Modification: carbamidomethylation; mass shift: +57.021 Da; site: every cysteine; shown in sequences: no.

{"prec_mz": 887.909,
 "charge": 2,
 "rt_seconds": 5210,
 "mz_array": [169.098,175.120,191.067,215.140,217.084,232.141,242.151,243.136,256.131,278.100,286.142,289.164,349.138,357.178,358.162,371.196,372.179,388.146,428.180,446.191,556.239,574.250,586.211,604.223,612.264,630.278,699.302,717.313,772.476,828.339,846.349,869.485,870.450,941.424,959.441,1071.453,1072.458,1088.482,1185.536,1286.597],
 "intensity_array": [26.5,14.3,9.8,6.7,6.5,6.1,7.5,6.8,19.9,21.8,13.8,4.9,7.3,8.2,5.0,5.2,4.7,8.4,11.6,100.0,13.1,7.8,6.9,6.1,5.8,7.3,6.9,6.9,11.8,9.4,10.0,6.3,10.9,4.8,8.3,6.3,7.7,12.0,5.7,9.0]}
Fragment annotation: 191.067: y2, 278.100: y3, 349.138: y4, 446.191: y5, 574.250: y6, 217.084: b2, 604.223: b6, 717.313: b7, 846.349: b8, 959.441: b9, 1088.482: b10, 428.180: y5-H2O, 556.239: y6-H2O, 586.211: b6-H2O, 699.302: b7-H2O, 828.339: b8-H2O, 941.424: b9-H2O, 1071.453: b10-NH3, 169.098: int PA, 215.140: int LE-CO, 242.151: int IQ, 243.136: int LE, 256.131: int PAS, 357.178: int QDL, 358.162: int DLE, 371.196: int EIQ, 372.179: int EIE, 388.146: int SGQD, 1072.458: b10-NH3 iso1
Call: SESGQDLEIEIQPASGD
Confidence in the match: confident
Modified residues: none
Chemical formula: C72H115N19O33
Share of listed intensity explained: 79%
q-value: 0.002

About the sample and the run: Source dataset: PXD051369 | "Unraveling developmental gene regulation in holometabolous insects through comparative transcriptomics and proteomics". Taxonomy: Bombyx mori. The protease used was trypsin. Note that the data were acquired on Orbitrap Exploris 480 with HCD fragmentation.